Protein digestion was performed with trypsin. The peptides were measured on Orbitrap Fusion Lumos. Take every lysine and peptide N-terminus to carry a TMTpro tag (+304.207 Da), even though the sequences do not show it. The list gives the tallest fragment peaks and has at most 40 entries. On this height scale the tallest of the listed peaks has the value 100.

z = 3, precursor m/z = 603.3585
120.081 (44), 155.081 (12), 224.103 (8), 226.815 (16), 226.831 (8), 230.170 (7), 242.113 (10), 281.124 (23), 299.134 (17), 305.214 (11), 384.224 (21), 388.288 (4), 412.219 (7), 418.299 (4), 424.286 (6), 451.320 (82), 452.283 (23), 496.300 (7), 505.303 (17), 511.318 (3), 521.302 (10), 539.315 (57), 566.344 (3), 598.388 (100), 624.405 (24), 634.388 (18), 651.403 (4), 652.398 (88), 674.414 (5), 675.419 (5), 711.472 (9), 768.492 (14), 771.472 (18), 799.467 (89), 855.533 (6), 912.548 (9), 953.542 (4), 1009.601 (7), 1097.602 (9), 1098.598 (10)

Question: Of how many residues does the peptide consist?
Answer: Its length is 11 residues.

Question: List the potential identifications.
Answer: FSIFPGSGLFK 99%

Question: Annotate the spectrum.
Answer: 120.081 immonium F, 155.081 internal-PG, 224.103 internal-PGS-H2O, 242.113 internal-PGS, 299.134 internal-PGSG, 305.214 intact tag, 412.219 internal-PGSGL, 424.286 a1, 451.320 y1, 452.283 b1, 496.300 y7-H2O++, 505.303 y7++, 511.318 a2, 521.302 b2-H2O, 539.315 b2, 598.388 y2, 624.405 a3, 634.388 b3-H2O, 652.398 b3, 711.472 y3, 768.492 y4, 771.472 a4, 799.467 b4, 855.533 y5, 912.548 y6, 953.542 b6, 1009.601 y7, 1097.602 b8, 1098.598 b8 13C

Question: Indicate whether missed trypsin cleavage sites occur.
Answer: No, none.